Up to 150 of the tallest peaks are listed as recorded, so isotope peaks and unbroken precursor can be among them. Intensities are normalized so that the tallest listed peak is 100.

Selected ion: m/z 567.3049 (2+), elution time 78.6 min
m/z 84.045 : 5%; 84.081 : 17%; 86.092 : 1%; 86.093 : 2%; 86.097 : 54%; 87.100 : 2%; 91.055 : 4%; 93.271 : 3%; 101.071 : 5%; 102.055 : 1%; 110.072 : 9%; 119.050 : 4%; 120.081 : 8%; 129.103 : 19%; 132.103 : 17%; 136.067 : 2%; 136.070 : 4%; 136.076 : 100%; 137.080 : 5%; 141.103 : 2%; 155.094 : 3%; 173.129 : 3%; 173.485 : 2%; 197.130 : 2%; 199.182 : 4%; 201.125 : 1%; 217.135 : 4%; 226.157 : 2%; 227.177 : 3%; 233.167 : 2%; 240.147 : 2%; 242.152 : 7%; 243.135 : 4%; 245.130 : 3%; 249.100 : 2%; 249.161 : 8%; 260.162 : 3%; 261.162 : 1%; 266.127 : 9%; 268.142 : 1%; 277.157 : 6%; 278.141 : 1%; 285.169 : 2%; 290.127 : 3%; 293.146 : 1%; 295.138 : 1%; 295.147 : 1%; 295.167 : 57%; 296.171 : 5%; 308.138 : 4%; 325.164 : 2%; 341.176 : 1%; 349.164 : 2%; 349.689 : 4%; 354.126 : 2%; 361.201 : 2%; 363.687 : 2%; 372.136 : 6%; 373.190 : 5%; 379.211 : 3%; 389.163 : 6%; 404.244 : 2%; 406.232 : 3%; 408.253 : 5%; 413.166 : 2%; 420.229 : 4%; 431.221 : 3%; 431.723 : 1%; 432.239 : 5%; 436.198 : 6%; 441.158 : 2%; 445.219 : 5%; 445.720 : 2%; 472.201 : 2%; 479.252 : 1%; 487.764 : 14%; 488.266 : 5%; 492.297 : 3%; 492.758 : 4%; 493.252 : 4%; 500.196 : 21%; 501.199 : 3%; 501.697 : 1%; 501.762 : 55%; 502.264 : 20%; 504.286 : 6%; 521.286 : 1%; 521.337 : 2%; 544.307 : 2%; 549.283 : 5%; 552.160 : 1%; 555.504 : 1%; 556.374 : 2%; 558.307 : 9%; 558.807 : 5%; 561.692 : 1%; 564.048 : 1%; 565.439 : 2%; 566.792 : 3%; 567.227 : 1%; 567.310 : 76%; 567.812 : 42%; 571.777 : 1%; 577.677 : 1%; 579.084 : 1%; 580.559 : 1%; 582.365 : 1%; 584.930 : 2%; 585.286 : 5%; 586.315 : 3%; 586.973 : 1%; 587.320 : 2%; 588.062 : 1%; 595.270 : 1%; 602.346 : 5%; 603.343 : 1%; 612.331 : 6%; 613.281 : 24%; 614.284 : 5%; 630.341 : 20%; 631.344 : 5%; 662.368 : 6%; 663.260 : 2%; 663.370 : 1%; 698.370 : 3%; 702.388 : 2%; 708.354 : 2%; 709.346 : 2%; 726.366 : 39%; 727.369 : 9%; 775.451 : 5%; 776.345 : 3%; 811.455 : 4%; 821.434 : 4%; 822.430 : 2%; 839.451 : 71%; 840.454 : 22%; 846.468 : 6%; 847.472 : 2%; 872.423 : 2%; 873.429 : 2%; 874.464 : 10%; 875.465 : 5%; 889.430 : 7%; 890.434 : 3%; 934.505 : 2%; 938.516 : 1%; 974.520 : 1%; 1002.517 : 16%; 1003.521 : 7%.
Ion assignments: 84.045 is immonium Q-NH3, 86.097 is immonium L/I, 87.100 is immonium L/I isotope, 101.071 is immonium Q, 110.072 is immonium H, 132.103 is y1, 136.076 is immonium Y, 137.080 is immonium Y isotope, 199.182 is internal IL-CO, 227.177 is internal IL, 242.152 is internal QI, 266.127 is internal HQ, 277.157 is y2-H2O, 295.167 is y2, 296.171 is y2 isotope, 308.138 is b3-CH4SO, 354.126 is b3-H2O, 363.687 is b6++, 372.136 is b3, 379.211 is internal HQI, 408.253 is y3, 413.166 is internal M[Oxidation]HQ, 420.229 is b7++, 436.198 is b4-CH4SO, 472.201 is a4, 492.297 is internal HQIL, 492.758 is b8-H2O++, 493.252 is b8-NH3++, 500.196 is b4, 501.199 is b4 isotope, 501.762 is b8++, 502.264 is b8++ isotope, 521.337 is y4, 549.283 is b5-CH4SO, 558.307 is precursor-H2O++, 558.807 is precursor-H2O++ isotope, 567.310 is precursor++, 567.812 is precursor++ isotope, 585.286 is a5, 595.270 is b5-H2O, 613.281 is b5, 614.284 is b5 isotope, 662.368 is b6-CH4SO, 663.370 is b6-CH4SO isotope, 698.370 is a6, 708.354 is b6-H2O, 709.346 is b6-NH3, 726.366 is b6, 727.369 is b6 isotope, 775.451 is b7-CH4SO, 811.455 is a7, 821.434 is b7-H2O, 822.430 is b7-H2O isotope, 839.451 is b7, 840.454 is b7 isotope, 938.516 is b8-CH4SO, 974.520 is a8, 1002.517 is b8, 1003.521 is b8 isotope
Call: SM[Oxidation]HQILLYL
Est. probability: 99%
PTMs: oxidation on M2 | Monoisotopic mass: 1132.5951 Da | Precursor mass error: +0.2 ppm | From protein: Ribonuclease 3 (DROSHA, Q9NRR4) | Location: 698-706 | Species: Homo sapiens | Neutral mass: 1132.595 Da | Residues the ladder does not order: S1-H3
Another precursor seems to contribute: RQFPTPFQL (2+), giving 260.162 is y2, 285.169 is b2, 432.239 is b3, 504.286 is y4, 630.341 is b5, 702.388 is y6, 874.464 is b7

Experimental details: Sample origin: Homo sapiens. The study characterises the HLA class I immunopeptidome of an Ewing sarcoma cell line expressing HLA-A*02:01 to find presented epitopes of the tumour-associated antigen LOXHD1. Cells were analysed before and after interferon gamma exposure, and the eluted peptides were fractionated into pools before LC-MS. No protease was added before measurement. Instrument: Orbitrap Fusion; fragmentation: HCD.